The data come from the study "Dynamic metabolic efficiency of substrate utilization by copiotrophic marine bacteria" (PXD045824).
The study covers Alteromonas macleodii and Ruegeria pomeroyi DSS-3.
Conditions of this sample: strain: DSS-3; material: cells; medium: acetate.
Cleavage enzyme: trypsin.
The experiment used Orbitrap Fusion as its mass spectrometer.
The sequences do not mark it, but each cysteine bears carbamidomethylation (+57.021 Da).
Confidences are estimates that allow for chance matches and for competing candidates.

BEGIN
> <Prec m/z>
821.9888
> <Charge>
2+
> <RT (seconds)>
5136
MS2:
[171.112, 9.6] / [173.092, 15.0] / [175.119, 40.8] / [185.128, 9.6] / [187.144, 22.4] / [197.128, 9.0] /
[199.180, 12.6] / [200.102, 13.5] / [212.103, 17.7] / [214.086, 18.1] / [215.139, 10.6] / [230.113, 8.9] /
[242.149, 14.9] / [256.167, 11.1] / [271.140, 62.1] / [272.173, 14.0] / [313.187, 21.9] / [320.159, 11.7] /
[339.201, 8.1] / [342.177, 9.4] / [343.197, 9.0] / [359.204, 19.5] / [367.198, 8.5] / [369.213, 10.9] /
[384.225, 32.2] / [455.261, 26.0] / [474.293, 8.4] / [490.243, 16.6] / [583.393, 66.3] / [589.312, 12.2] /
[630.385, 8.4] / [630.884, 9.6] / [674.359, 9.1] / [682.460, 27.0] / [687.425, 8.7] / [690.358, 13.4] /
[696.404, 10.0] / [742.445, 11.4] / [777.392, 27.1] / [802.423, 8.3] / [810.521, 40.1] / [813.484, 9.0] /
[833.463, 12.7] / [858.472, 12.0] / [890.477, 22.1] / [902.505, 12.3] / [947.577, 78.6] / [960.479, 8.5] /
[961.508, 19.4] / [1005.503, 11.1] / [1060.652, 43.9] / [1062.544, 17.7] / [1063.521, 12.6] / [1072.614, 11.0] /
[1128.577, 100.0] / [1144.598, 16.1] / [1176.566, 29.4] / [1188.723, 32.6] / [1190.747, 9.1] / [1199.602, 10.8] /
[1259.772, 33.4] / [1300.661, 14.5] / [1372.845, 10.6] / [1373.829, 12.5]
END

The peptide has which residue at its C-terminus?
Arginine (R)

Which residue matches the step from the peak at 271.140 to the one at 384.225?
That is a gap of 113.085, so it matches leucine or isoleucine (L/I) (residue mass 113.084).

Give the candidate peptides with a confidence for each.
AAQLAQLHQVPVLVR
Reliability: 99%

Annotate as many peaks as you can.
175.119 (y1+); 583.393 (y5+); 682.460 (y6+); 810.521 (y7+); 947.577 (y8+); 474.293 (y8++); 1060.652 (y9+); 1188.723 (y10+); 630.385 (y11++); 1372.845 (y12+); 271.140 (b3+); 384.225 (b4+); 455.261 (b5+); 696.404 (b7+); 833.463 (b8+); 742.445 (y13-NH3++); 367.198 (b4-NH3+); 813.484 (prec-NH3++); 185.128 (int(LA)); 197.128 (int(VP)); 200.102 (int(AQ)); 242.149 (int(QL)); 313.187 (int(AQL)); 630.884 (y11++ isotope)
Probably co-isolated: TLQTAPAGTAWGEAIR [z=2] - 215.139 (b2+); 343.197 (b3+); 802.423 (y7+); 1128.577 (y11+); 1300.661 (y13+)